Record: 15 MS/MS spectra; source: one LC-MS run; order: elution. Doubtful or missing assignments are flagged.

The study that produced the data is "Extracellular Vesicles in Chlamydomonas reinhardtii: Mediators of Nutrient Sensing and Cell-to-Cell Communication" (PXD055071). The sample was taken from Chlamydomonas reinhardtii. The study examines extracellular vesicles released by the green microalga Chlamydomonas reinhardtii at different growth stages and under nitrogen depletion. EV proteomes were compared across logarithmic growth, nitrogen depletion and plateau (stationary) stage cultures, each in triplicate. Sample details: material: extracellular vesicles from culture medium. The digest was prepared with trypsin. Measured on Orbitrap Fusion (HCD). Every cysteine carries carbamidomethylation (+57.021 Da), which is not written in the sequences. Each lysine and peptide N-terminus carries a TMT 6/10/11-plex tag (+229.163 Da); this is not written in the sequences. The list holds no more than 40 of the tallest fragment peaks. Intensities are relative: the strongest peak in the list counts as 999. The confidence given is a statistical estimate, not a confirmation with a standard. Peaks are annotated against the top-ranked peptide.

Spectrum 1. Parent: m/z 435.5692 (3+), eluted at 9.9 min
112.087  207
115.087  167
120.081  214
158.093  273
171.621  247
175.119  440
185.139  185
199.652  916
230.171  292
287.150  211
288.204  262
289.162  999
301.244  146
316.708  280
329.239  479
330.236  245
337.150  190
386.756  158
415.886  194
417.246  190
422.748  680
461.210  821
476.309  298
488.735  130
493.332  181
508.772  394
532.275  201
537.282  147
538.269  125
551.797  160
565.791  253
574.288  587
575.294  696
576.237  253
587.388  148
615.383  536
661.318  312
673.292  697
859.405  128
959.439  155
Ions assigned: {"y3": 289.16, "y5": 461.21, "y7": 673.29, "b5(2+)": 422.75, "b3-NH3": 615.38, "b1": 329.24, "y1": 175.12, "b7(2+)": 508.77, "b2": 476.31, "intact tag": 230.17, "b3(2+)": 316.71, "y1-NH3": 158.09, "b9(2+)": 565.79, "y6": 576.24, "imm F": 120.08, "imm R-NH3": 112.09, "y7(2+)": 337.15, "y9-NH3": 959.44, "b8(2+)": 537.28, "a1": 301.24, "y9(2+)": 488.74}
Match: VFRPDGN(+0.98)GGR [99%]
Mods: deamidation on N7; Theoretical neutral mass: 1303.6836 Da; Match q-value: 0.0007

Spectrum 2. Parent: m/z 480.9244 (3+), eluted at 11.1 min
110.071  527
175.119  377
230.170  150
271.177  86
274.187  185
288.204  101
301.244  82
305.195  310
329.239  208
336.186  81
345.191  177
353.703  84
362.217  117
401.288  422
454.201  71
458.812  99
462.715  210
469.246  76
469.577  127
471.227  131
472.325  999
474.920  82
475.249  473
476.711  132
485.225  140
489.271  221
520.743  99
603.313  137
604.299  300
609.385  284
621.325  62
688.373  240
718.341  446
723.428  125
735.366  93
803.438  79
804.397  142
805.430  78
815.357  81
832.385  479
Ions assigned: {"y4": 472.33, "imm H": 110.07, "b5": 832.39, "parent-NH3(3+)": 475.25, "b4": 718.34, "y3": 401.29, "y1": 175.12, "y5(2+)": 305.20, "y5": 609.39, "b2": 489.27, "b1": 329.24, "intact tag": 230.17, "b6(2+)": 485.23, "b3": 603.31, "b6-NH3(2+)": 476.71, "y6": 723.43, "y6(2+)": 362.22, "y2": 288.20, "b7(2+)": 520.74, "y2-NH3": 271.18, "y6-NH3(2+)": 353.70, "a1": 301.24, "parent-H2O(3+)": 474.92, "b5-NH3": 815.36}
Match: VCNN(+0.98)NHALIR [85%] or VCN(+0.98)NNHALIR [15%]
Mods: deamidation on N4; Theoretical neutral mass: 1439.7506 Da

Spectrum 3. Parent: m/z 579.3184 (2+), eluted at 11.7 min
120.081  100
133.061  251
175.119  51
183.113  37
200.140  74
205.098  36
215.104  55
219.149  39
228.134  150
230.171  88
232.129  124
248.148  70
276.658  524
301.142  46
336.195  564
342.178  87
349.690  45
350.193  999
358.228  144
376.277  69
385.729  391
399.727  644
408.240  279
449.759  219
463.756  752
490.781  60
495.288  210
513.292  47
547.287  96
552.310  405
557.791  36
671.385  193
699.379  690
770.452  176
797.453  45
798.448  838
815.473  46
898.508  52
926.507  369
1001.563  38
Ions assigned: {"b4(2+)": 350.19, "b5": 798.45, "b6(2+)": 463.76, "b4": 699.38, "b5(2+)": 399.73, "b3": 552.31, "b6": 926.51, "y1": 133.06, "b2": 495.29, "a4": 671.39, "a5": 770.45, "int(VQ)": 228.13, "b1": 358.23, "y2": 232.13, "imm F": 120.08, "intact tag": 230.17, "y3-H2O": 342.18, "int(VQ-CO)": 200.14, "y2-NH3": 215.10, "a6": 898.51, "b7(2+)": 513.29, "int(GF)": 205.10}
Match: QHGFVQVN [99%]
Mods: only the fixed ones; Theoretical neutral mass: 1156.6192 Da; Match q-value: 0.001; Peptide ends: one end was not made by the enzyme

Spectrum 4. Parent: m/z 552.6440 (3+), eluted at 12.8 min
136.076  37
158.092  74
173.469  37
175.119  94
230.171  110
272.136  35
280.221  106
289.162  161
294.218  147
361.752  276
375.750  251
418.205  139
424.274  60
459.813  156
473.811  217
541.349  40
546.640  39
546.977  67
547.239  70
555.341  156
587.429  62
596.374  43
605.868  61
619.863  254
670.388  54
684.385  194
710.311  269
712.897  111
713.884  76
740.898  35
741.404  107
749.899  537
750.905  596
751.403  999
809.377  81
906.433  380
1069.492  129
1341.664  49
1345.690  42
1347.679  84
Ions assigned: {"y8": 906.43, "y6": 710.31, "b6(2+)": 619.86, "b2(2+)": 375.75, "b4(2+)": 473.81, "b7(2+)": 684.39, "y3": 289.16, "b5(2+)": 555.34, "b1(2+)": 294.22, "y4": 418.21, "y9": 1069.49, "b8(2+)": 712.90, "intact tag": 230.17, "b9(2+)": 741.40, "y1": 175.12, "y7": 809.38, "y1-NH3": 158.09, "parent-H2O(3+)+i": 546.98, "b1": 587.43, "b3(2+)": 424.27, "parent-H2O(3+)": 546.64, "imm Y": 136.08, "y3-NH3": 272.14}
Match: KYPVYEEGGR [99%]
Mods: only the fixed ones; Theoretical neutral mass: 1654.9085 Da; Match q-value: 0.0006; Peptide ends: one end was not made by the enzyme

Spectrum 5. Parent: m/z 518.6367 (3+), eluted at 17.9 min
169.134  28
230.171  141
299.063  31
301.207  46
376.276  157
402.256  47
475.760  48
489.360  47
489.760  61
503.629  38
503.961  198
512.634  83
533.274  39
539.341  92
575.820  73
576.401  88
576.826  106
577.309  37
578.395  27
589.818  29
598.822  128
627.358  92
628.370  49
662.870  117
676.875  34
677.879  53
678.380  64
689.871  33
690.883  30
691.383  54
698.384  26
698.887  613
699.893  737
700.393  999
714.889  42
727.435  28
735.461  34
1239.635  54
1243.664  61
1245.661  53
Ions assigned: {"y1": 376.28, "intact tag": 230.17, "y9(2+)": 576.83, "parent-H2O(3+)": 512.63, "b2": 402.26, "y2": 489.36, "b1": 301.21}
Match: ATPAGVTESIK with a sodium ion in place of a proton (+21.982 Da); the site is not settled [40%]

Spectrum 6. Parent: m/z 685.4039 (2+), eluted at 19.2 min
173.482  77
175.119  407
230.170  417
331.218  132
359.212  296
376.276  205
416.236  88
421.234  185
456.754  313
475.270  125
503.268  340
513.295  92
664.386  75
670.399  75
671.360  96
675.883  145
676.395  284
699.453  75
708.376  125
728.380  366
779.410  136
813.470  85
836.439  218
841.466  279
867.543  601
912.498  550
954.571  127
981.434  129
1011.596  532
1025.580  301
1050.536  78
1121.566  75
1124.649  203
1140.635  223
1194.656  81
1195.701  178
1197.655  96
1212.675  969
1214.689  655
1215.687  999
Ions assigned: {"y9": 867.54, "b8": 912.50, "y11": 1011.60, "intact tag": 230.17, "y1": 175.12, "b6": 728.38, "b3": 503.27, "b9": 1025.58, "b1": 359.21, "parent-H2O(2+)": 676.40, "b7": 841.47, "b10": 1124.65, "b11": 1195.70, "a1": 331.22, "y10": 954.57, "a3": 475.27, "b5": 671.36, "b2": 416.24, "a7": 813.47, "y7": 699.45}
Match: EGSPAGIAIVAR [99%]
Mods: only the fixed ones; Theoretical neutral mass: 1368.7928 Da; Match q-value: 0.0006; Peptide ends: one end was not made by the enzyme

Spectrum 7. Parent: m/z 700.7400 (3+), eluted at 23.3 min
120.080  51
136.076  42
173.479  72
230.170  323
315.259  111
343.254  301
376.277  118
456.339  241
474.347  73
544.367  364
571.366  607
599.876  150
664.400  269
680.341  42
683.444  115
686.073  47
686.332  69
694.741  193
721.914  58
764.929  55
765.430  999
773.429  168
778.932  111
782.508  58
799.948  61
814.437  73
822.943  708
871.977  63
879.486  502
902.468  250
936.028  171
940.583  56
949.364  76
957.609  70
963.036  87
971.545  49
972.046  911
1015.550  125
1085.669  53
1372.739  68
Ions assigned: {"y12(2+)": 765.43, "y13(2+)": 822.94, "b3": 571.37, "y14(2+)": 879.49, "y3": 544.37, "intact tag": 230.17, "b1": 343.25, "y10(2+)": 664.40, "b6": 902.47, "b2": 456.34, "parent-H2O(3+)": 694.74, "b5": 773.43, "y9(2+)": 599.88, "b7": 1015.55, "y1": 376.28, "y4-NH3": 683.44, "a1": 315.26, "b12(2+)": 778.93, "y13-NH3(2+)": 814.44, "y7": 957.61, "y5-NH3": 782.51, "y11(2+)": 721.91, "y7-NH3": 940.58, "y8": 1085.67}
Match: LIN(+0.98)SDEIQSAVRPAK [99%]
Mods: deamidation on N3; Theoretical neutral mass: 2099.1992 Da; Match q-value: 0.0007

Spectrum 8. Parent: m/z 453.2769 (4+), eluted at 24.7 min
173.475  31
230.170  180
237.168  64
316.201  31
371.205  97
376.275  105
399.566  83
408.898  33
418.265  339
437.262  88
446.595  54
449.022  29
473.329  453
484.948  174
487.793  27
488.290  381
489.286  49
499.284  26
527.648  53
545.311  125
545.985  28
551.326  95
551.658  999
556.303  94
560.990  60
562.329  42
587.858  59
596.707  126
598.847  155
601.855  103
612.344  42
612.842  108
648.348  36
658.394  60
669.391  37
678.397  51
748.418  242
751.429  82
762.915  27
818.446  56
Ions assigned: {"y2": 473.33, "intact tag": 230.17, "b6(2+)": 612.84, "y1": 376.28, "b5(2+)": 556.30, "y2(2+)": 237.17, "y8(2+)": 612.34, "b7(2+)": 669.39, "parent-NH3(4+)": 449.02, "b4(2+)": 499.28}
Match: KCIDNLLPK plus a sodium ion in place of a proton (+21.982 Da), site not determined [90%]

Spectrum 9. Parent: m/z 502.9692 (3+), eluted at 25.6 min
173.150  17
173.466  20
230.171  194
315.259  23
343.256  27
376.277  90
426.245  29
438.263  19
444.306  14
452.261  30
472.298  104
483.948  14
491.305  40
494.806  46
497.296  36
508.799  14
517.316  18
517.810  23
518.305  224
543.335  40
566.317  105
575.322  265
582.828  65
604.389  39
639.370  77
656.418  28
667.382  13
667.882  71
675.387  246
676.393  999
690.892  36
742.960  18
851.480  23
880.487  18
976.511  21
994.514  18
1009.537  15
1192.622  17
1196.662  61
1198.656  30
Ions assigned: -
Match: none found

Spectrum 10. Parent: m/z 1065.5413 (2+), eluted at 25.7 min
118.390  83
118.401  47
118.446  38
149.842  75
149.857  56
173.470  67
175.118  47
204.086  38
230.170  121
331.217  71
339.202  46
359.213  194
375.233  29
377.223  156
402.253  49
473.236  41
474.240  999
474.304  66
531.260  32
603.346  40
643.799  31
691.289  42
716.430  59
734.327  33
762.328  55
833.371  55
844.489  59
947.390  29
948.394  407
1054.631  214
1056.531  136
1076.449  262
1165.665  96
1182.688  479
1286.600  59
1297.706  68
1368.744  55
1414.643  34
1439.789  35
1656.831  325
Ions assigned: {"b2": 474.24, "y10": 1182.69, "b7": 948.39, "y15": 1656.83, "b8": 1076.45, "y9": 1054.63, "b1": 359.21, "parent-H2O(2+)": 1056.53, "intact tag": 230.17, "y10-NH3": 1165.67, "a1": 331.22, "y11": 1297.71, "y4": 474.30, "b10": 1286.60, "y7": 844.49, "y6": 716.43, "b6": 833.37, "b5": 762.33, "y12": 1368.74, "y1": 175.12, "int(QPI)": 339.20, "b4": 691.29, "y5": 603.35, "y13": 1439.79, "b11": 1414.64, "b3": 531.26, "y3": 375.23}
Match: EN(+0.98)GCAADQPIQLEVLSR [99%]
Mods: deamidation on N2; Theoretical neutral mass: 2129.0626 Da; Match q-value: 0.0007

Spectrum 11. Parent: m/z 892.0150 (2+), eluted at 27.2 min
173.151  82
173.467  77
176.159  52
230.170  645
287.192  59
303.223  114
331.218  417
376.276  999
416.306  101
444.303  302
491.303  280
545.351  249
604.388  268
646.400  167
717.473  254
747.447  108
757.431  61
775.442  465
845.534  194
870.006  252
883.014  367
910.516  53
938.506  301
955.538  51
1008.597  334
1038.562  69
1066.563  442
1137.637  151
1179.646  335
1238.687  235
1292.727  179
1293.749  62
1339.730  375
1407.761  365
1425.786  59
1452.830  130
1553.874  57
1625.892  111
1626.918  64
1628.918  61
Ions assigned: {"y1": 376.28, "intact tag": 230.17, "b5": 775.44, "b7": 1066.56, "b1": 331.22, "y9": 1339.73, "parent-H2O(2+)": 883.01, "b10": 1407.76, "b8": 1179.65, "y6": 1008.60, "b2": 444.30, "b6": 938.51, "y2": 491.30, "y3": 604.39, "y4": 717.47, "b3": 545.35, "y8": 1238.69, "y5": 845.53, "b9": 1292.73, "b4": 646.40, "y7": 1137.64, "y10": 1452.83, "a1": 303.22, "a5": 747.45, "a2": 416.31, "b5-H2O": 757.43, "a6": 910.52}
Match: TITTEYQLLDK [99%]
Mods: only the fixed ones; Theoretical neutral mass: 1782.0181 Da; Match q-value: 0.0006; Peptide ends: one end was not made by the enzyme

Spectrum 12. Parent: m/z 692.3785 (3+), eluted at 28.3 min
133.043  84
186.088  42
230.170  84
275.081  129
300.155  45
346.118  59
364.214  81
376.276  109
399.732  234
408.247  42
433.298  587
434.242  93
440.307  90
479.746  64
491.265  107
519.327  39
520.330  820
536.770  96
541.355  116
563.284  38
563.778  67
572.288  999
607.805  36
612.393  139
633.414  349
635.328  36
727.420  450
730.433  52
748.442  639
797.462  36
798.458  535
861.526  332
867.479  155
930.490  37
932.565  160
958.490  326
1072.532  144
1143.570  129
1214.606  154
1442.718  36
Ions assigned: {"y3": 520.33, "y5": 748.44, "y2": 433.30, "b6": 798.46, "b5": 727.42, "y4": 633.41, "y6": 861.53, "b7": 958.49, "y7": 932.57, "b10": 1214.61, "b8": 1072.53, "b4": 612.39, "int(CN)": 275.08, "b9": 1143.57, "b3": 541.36, "y1": 376.28, "b2": 440.31, "intact tag": 230.17, "imm C(cam)": 133.04, "int(ACN)": 346.12, "y5-H2O": 730.43, "int(ALD)": 300.16, "int(NA)": 186.09, "a7": 930.49, "b12": 1442.72}
Match: PLTADACNAALDLSGK [99%]
Mods: only the fixed ones; Theoretical neutral mass: 2074.1134 Da; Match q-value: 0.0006; Peptide ends: one end was not made by the enzyme

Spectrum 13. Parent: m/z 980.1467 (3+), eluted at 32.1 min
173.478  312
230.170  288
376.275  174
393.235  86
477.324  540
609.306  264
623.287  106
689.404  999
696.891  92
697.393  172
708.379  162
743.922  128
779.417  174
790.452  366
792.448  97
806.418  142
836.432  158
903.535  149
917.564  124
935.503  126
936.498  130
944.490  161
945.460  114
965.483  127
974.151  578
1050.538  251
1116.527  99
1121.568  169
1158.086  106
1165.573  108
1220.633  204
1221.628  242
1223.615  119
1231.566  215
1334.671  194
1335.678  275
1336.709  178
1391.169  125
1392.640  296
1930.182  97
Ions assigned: -
Match: no confident match

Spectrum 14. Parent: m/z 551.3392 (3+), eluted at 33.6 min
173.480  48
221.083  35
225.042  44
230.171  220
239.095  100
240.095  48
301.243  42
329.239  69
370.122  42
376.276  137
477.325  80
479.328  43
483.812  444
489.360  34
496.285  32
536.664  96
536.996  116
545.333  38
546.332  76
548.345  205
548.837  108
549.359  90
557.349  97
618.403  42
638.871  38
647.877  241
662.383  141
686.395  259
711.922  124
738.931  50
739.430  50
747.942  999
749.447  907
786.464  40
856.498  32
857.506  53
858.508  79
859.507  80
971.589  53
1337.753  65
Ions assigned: -
Match: no confident match

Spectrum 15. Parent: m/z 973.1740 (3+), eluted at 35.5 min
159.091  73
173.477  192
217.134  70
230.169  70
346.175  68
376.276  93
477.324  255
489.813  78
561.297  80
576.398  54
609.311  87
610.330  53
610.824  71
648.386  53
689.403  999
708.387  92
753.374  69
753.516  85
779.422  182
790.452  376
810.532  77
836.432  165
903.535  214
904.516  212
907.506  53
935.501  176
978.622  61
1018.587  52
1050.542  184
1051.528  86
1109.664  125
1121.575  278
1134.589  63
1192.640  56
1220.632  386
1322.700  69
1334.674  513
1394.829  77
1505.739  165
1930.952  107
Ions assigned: {"y6": 904.52, "y11": 1505.74, "b9": 1109.66, "y1": 376.28, "b5": 753.52, "b6": 810.53, "imm W": 159.09, "intact tag": 230.17, "y11(2+)": 753.37, "b8": 978.62, "y3": 576.40}
Match: VIPTIGPAMW(+15.99)VPTCENPCATVK picked at isotope +2 [70%]